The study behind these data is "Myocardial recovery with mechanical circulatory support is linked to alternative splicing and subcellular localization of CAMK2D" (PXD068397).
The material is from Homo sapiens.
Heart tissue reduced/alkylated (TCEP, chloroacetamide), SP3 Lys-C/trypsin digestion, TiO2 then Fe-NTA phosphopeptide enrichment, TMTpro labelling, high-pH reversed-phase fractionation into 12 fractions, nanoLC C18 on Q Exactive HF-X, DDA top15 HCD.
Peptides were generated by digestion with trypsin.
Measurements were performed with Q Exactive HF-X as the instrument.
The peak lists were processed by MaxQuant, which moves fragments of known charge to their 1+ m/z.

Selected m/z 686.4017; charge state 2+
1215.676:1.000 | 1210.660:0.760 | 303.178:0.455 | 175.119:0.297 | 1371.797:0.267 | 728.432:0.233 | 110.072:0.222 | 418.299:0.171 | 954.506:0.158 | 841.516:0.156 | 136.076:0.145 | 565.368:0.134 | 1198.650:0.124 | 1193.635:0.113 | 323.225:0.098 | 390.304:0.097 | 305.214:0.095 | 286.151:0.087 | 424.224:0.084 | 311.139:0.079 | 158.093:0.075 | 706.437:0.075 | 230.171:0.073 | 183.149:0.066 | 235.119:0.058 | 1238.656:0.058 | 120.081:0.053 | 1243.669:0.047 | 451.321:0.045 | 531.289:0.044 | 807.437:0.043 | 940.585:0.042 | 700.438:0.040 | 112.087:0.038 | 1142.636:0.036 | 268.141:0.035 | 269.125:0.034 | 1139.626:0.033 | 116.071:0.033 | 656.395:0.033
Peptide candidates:
1. [TMTpro]-IFYIVEQR	confident, 99%
Mods: a TMTpro tag on the N-terminus
Chemical formula: C59[13C]7H103N13[15N]2O16
Theoretical neutral mass: 1370.7883 Da
Precursor error: +0.4 ppm
Matched intensity: 47%
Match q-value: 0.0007
Protein: Histidine--tRNA ligase, mitochondrial (HARS2, P49590)
Residues the ladder does not order: none
What each peak is: R-17 immonium at 112.087; F immonium at 120.081; Y immonium at 136.076; y1-17 at 158.093; y1 at 175.119; y2-17 at 286.151; y2 at 303.178; intact tag at 305.214; a1 at 390.304; b1 at 418.299; internal FYI at 424.224; y4 at 531.289; b2 at 565.368; a3 at 700.438; b3 at 728.432; y6 at 807.437; b4 at 841.516; b5 at 940.585; y7 at 954.506; precursor at 1371.797